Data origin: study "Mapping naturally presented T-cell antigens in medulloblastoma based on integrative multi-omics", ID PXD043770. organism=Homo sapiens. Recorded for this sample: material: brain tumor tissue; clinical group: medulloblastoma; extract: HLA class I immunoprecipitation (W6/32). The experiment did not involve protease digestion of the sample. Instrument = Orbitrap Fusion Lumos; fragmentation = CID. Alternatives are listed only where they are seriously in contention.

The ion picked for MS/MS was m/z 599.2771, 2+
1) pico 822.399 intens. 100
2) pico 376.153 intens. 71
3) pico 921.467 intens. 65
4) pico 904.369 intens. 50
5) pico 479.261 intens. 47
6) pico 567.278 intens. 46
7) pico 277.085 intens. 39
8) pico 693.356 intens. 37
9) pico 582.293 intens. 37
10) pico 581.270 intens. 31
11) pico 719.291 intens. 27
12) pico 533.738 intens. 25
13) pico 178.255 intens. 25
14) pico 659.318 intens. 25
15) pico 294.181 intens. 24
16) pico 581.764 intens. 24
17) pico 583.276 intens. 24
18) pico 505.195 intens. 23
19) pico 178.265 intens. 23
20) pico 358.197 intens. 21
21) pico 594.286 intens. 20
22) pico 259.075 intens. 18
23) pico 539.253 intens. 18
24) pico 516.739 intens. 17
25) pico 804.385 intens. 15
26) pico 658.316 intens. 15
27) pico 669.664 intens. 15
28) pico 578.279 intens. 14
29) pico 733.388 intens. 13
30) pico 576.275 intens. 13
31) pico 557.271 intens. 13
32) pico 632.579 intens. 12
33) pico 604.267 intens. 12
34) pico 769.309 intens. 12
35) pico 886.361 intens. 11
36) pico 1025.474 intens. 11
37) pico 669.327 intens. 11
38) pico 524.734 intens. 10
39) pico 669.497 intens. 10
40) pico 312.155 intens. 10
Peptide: M(+15.99)EVEVDGQKF [99%]
PTMs: oxidation on M1
Theoretical neutral mass: 1196.5383 Da
Explained intensity: 63%
Cleavages seen: 7 of 9
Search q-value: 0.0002
Residues whose order the peaks leave open: M1-E2, G7-Q8
Explained peaks: 822.399 y7, 376.153 b3, 921.467 y8, 904.369 b8, 479.261 y4, 567.278 precursor-64^2, 277.085 b2, 693.356 y6, 719.291 b6, 294.181 y2, 505.195 b4, 594.286 y5, 259.075 b2-18, 516.739 b9^2, 804.385 y7-18, 576.275 y5-18, 604.267 b5, 886.361 b8-18, 312.155 b3-64